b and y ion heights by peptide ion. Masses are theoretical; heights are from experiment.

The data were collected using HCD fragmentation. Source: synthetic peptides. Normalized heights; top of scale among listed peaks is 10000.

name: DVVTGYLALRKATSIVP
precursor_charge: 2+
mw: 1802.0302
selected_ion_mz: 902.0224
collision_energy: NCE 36
masses: [116.071, 215.103, 215.139, 314.171, 415.219, 472.240, 528.332, 608.856, 635.304, 644.375, 748.388, 794.956, 819.425, 844.491, 871.536, 984.620, 1055.657, 1088.610, 1168.741, 1287.742, 1331.805, 1388.826, 1489.874]
heights: [2300, 10000, 1200, 3000, 1100, 700, 100, 200, 700, 400, 300, 300, 200, 200, 300, 300, 800, 500, 800, 200, 300, 500, 500]
ion: ["y1", "b2", "y2", "b3", "b4", "b5", "y10++", "b11++", "b6", "b12++", "b7", "b15++", "b8", "b16++", "y8", "y9", "y10", "b10", "y11", "b12", "y12", "y13", "y14"]

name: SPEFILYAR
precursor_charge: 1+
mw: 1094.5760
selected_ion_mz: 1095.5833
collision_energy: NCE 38
masses: [175.119, 185.092, 246.156, 314.135, 409.219, 461.203, 522.303, 574.287, 687.371, 782.456, 911.499, 1008.551]
heights: [4900, 2400, 1200, 10000, 1300, 7998, 1200, 4199, 1300, 2700, 500, 500]
ion: ["y1", "b2", "y2", "b3", "y3", "b4", "y4", "b5", "b6", "y6", "y7", "y8"]

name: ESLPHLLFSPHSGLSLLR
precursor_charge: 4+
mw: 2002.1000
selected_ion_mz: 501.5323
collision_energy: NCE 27
masses: [175.119, 288.203, 401.287, 405.228, 441.761, 488.319, 490.288, 526.303, 533.804, 558.654, 596.349, 601.403, 607.338, 625.360, 658.425, 663.880, 677.362, 720.422, 745.457, 788.952, 882.516, 979.568, 1213.669]
heights: [400, 900, 700, 200, 1400, 900, 2200, 2700, 1200, 10000, 400, 200, 2100, 700, 600, 1000, 200, 2100, 1600, 300, 300, 300, 200]
ion: ["y1", "y2", "y3", "y11+++", "y8++", "y4", "y9++", "y14+++", "y10++", "y15+++", "y16+++", "y5", "y11++", "y17+++", "y6", "y12++", "b6", "y13++", "y7", "y14++", "y8", "y9", "y11"]

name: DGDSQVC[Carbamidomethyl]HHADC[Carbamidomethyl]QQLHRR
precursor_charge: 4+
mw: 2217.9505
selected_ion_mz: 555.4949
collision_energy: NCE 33
masses: [173.056, 175.119, 288.083, 440.883, 486.569, 499.259, 539.913, 556.773, 572.935, 592.291, 615.622, 644.632, 660.821, 682.975, 701.982, 729.350, 809.365, 858.900]
heights: [5200, 2600, 3301, 800, 4099, 5200, 7002, 800, 10000, 6299, 1100, 9502, 6899, 6299, 1200, 4800, 5200, 4199]
ion: ["b2", "y1", "b3", "y10+++", "y11+++", "y7++", "y12+++", "y8++", "y13+++", "y9++", "y14+++", "y15+++", "y10++", "y16+++", "y17+++", "y11++", "y12++", "y13++"]

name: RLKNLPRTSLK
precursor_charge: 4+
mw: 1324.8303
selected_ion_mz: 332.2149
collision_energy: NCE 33
masses: [147.113, 199.647, 209.143, 234.482, 256.669, 260.197, 270.192, 293.528, 302.692, 313.211, 327.210, 347.229, 351.219, 356.221, 398.287, 407.761, 439.788, 448.277, 464.782, 490.312, 512.330, 533.828, 604.378, 701.430, 722.467, 814.515]
heights: [7300, 100, 100, 300, 1700, 1000, 8101, 300, 800, 400, 700, 800, 10000, 100, 6001, 1700, 800, 900, 400, 600, 4500, 1100, 700, 7598, 200, 300]
ion: ["y1", "b3++", "b5+++", "y6+++", "b4++", "y2", "b2", "b7+++", "y5++", "b5++", "b8+++", "y3", "y6++", "b9+++", "b3", "y7++", "b7++", "y4", "y8++", "b8++", "b4", "b9++", "y5", "y6", "b6", "y7"]

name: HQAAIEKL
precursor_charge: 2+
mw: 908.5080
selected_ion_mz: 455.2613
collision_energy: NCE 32
masses: [132.102, 260.197, 266.125, 337.162, 389.239, 389.714, 408.199, 521.283, 573.361, 644.398, 650.326, 772.456, 778.421]
heights: [1400, 5400, 9199, 3401, 1400, 500, 10000, 9199, 500, 2100, 8799, 1400, 600]
ion: ["y1", "y2", "b2", "b3", "y3", "b7++", "b4", "b5", "y5", "y6", "b6", "y7", "b7"]

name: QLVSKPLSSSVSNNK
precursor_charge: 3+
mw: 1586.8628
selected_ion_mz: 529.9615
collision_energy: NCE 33
masses: [147.113, 242.150, 261.156, 281.153, 324.669, 341.218, 368.185, 375.199, 427.261, 462.231, 516.770, 561.299, 580.817, 607.343, 624.333, 648.331, 673.867, 721.386, 735.363, 822.395, 935.479, 1032.532]
heights: [3000, 2400, 2100, 500, 400, 600, 400, 1300, 700, 10000, 5601, 4600, 3000, 300, 3401, 5498, 5498, 500, 4800, 7002, 1700, 8398]
ion: ["y1", "b2", "y2", "y5++", "y6++", "b3", "y7++", "y3", "b8++", "y4", "y10++", "y5", "y11++", "b12++", "y12++", "y6", "y13++", "b14++", "y7", "y8", "y9", "y10"]

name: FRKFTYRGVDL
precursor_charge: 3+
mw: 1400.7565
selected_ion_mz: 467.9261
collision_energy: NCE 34
masses: [132.102, 247.129, 290.174, 304.177, 432.272, 500.280, 528.791, 559.320, 578.325, 579.340, 635.838, 722.383, 823.431, 843.451]
heights: [3601, 900, 700, 600, 1200, 700, 2000, 400, 1400, 400, 10000, 900, 600, 100]
ion: ["y1", "y2", "b4++", "b2", "b3", "b7++", "b8++", "y5", "b9++", "b4", "b10++", "y6", "y7", "b6"]

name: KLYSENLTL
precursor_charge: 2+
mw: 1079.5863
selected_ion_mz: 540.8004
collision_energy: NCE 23
masses: [132.102, 233.150, 242.186, 346.234, 368.187, 405.250, 424.729, 460.277, 475.253, 492.282, 621.324, 676.351, 735.367, 839.415, 848.451, 949.499]
heights: [3701, 6201, 300, 200, 400, 800, 1200, 100, 5200, 200, 600, 200, 3899, 200, 10000, 5698]
ion: ["y1", "y2", "b2", "y3", "b6++", "b3", "b7++", "y4", "b8++", "b4", "b5", "y6", "b6", "y7", "b7", "b8"]

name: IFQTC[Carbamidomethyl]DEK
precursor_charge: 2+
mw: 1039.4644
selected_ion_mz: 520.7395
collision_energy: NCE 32
masses: [147.113, 261.160, 276.155, 389.218, 390.663, 391.182, 464.197, 490.266, 551.213, 652.261, 780.319, 927.388]
heights: [800, 3101, 2200, 500, 300, 1500, 800, 100, 2900, 9502, 9502, 10000]
ion: ["y1", "b2", "y2", "b3", "y6++", "y3", "y7++", "b4", "y4", "y5", "y6", "y7"]

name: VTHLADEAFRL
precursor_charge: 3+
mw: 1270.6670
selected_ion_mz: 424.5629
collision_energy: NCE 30
masses: [132.102, 201.123, 218.139, 253.658, 288.203, 319.169, 338.182, 435.271, 451.266, 506.309, 522.303, 536.283, 586.807, 635.351, 637.330, 750.378, 766.373, 821.415, 934.499]
heights: [300, 700, 200, 500, 1700, 900, 2900, 10000, 1600, 6899, 900, 600, 1100, 2000, 3101, 1200, 1600, 1500, 1600]
ion: ["y1", "b2", "y3++", "y4++", "y2", "b6++", "b3", "y3", "b4", "y4", "b5", "y9++", "y10++", "y5", "b6", "y6", "b7", "y7", "y8"]

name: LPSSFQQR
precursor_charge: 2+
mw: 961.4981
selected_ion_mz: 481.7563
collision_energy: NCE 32
masses: [175.119, 211.144, 298.176, 303.178, 425.214, 431.236, 578.305, 665.337, 752.369, 849.421]
heights: [400, 700, 200, 300, 7300, 800, 1200, 3501, 10000, 3401]
ion: ["y1", "b2", "b3", "y2", "y7++", "y3", "y4", "y5", "y6", "y7"]

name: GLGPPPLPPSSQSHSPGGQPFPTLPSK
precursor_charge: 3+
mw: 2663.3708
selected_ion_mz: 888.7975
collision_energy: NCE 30
masses: [147.113, 171.113, 228.134, 234.145, 325.187, 331.198, 422.240, 444.282, 519.293, 613.332, 632.377, 642.382, 656.848, 876.439, 886.503, 889.945, 968.482, 1017.008, 1073.550, 1122.076, 1128.605, 1170.603, 1219.129, 1225.658, 1312.690, 1439.728, 1449.749]
heights: [300, 600, 1000, 300, 800, 4600, 900, 600, 300, 800, 1200, 2800, 300, 200, 2000, 200, 700, 10000, 600, 2300, 100, 6401, 300, 2600, 600, 100, 100]
ion: ["y1", "b2", "b3", "y2", "b4", "y3", "b5", "y4", "b6", "y12++", "b7", "y6", "y13++", "y17++", "y8", "b19++", "y19++", "y20++", "y21++", "y22++", "y11", "y23++", "y24++", "y12", "y13", "b15", "y14"]

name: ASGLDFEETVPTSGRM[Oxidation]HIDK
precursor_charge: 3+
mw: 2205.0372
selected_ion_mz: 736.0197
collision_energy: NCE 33
masses: [147.113, 159.076, 216.098, 262.140, 329.182, 375.224, 444.209, 480.240, 512.283, 530.764, 579.290, 591.277, 628.824, 679.348, 720.320, 743.870, 808.391, 872.441, 881.925, 939.439, 959.473, 995.981, 1024.491, 1060.520, 1157.573, 1256.642, 1357.689]
heights: [1300, 2800, 2200, 2800, 900, 1200, 1500, 200, 500, 200, 9199, 200, 1899, 2700, 600, 4199, 4900, 500, 3899, 6602, 600, 500, 1100, 600, 10000, 300, 300]
ion: ["y1", "b2", "b3", "y2", "b4", "y3", "b5", "y8++", "y4", "y9++", "y10++", "b6", "y11++", "y12++", "b7", "y13++", "y14++", "y7", "y15++", "y16++", "y8", "y17++", "y18++", "y9", "y10", "y11", "y12"]